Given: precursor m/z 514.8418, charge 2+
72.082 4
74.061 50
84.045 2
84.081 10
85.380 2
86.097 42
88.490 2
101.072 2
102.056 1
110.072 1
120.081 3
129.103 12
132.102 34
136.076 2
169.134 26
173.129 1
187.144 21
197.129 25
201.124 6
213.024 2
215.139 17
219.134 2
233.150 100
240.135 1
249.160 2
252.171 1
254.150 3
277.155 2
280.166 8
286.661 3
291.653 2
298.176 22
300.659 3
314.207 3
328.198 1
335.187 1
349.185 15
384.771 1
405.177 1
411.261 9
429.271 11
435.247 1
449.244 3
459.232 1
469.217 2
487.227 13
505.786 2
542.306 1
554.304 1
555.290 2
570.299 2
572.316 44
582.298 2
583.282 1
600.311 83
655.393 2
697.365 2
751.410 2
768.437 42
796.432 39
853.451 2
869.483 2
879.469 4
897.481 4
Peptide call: KEIAKLITL
P(correct): 35%
Lower-ranked matches: anything else 65%
Ions assigned:
- y1, 132.102
- y2, 233.150
- y2-H2O, 215.139
- b2-H2O, 240.135
- Imm-T, 74.061
- Imm-E-H2O, 84.045
- Imm-K-NH3, 84.081
- Imm-L/I, 86.097
- Imm-E, 102.056

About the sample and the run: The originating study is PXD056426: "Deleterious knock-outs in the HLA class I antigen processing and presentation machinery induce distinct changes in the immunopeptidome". Source organism: Homo sapiens. Which protease was used? None; the peptides were measured undigested. MS/MS on Q Exactive HF, fragmentation by HCD.